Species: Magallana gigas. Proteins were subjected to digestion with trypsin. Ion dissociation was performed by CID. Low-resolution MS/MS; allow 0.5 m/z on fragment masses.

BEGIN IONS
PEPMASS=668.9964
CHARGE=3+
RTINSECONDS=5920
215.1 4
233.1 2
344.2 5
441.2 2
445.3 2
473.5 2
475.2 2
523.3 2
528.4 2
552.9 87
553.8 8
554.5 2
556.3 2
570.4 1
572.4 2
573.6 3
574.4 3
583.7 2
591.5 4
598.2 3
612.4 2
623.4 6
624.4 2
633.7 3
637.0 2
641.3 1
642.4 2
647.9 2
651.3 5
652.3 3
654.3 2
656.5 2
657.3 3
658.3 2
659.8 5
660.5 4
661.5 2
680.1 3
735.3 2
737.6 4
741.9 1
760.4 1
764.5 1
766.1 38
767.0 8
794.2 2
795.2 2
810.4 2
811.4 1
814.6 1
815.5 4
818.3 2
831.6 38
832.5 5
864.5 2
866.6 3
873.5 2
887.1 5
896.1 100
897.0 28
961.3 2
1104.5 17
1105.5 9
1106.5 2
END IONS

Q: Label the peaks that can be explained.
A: 215.1 is b2, 344.2 is b3, 475.2 is b4, 523.3 is y9^2+, 680.1 is y12^2+, 737.6 is y13^2+, 766.1 is y14^2+, 831.6 is y15^2+, 896.1 is y16^2+

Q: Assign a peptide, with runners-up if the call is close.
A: DVEMGDIVTVGEC[Carbamidomethyl]RPLSK
Est. probability: 99%
Could also be: -

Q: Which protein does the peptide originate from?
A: Small ribosomal subunit protein uS17 (CGI_10024554, K1QN79), residues 150 to 167; it is shared, with other genes numbering 5.

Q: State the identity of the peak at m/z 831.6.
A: The identity of the m/z 831.6 peak is y15^2+: the last 15 residues (MGDIVTVGECRPLSK), charge 2+.